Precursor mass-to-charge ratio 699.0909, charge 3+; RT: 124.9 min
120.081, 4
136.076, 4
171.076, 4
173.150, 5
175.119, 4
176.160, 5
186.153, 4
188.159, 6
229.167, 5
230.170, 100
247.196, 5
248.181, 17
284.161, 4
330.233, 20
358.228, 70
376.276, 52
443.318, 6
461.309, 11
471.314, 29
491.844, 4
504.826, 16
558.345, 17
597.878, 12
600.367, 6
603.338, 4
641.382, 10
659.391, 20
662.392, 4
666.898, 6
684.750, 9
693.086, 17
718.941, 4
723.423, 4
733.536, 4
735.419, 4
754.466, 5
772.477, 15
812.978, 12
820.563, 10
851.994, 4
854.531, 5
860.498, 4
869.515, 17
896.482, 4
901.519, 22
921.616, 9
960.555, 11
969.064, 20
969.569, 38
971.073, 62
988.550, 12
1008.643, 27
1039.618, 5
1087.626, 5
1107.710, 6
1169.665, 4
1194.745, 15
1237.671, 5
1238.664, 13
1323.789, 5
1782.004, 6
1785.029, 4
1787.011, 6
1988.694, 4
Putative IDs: {"[+229.1629]-QISTLESVSTSK[+229.1629]K[+229.1629]": 0.99}
Elemental formula: C83[13C]12H166N19[15N]3O29; Mass error: +0.2 ppm; Intensity explained: 67%; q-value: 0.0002; Protein match: E3 UFM1-protein ligase 1 (UFL1, O94874); Position in protein: 403-415
Ions assigned: y(1)+ +K[+229.1629] (376.276); y(2)+ +K[+229.1629] (733.536); y(3)+ +S (820.563); y(4)+ +T (921.616); y(4)++ (461.309); y(5)+ +S (1008.643); y(5)++ (504.826); y(6)+ +V (1107.710); y(7)+ +S (1194.745); y(7)++ (597.878); y(8)+ +E (1323.789); y(8)++ (662.392); y(9)++ +L (718.941); y(11)++ +ST (812.978); y(12)++ +I (869.515); b(1)+ +[+229.1629]-Q (358.228); b(2)+ +I (471.314); b(3)+ +S (558.345); b(4)+ +T (659.391); b(5)+ +L (772.477); b(6)+ +E (901.519); b(7)+ +S (988.550); b(8)+ +V (1087.626); b(12)++ (860.498); b(4)-H2O+ (641.382); b(5)-H2O+ (754.466); b(12)-NH3++ (851.994); a(1)+ (330.233); a(2)+ (443.318); a(7)+ (960.555); parent-H2O+++ (693.086); cleaved tag (230.170)

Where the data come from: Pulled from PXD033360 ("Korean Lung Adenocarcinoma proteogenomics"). Source species: Homo sapiens. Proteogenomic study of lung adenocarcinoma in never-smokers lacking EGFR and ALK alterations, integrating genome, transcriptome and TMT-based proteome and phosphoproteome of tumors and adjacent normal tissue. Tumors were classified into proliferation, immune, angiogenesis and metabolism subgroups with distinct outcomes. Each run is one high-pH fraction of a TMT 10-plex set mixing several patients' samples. Conditions of this sample: material: lung tissue; clinical group: never-smoker lung adenocarcinoma without EGFR or ALK alteration; extract: tryptic peptides, high-pH reversed-phase fraction, global proteome; fraction: 13. The proteins were cleaved with trypsin. MS/MS on Q Exactive, fragmentation by HCD.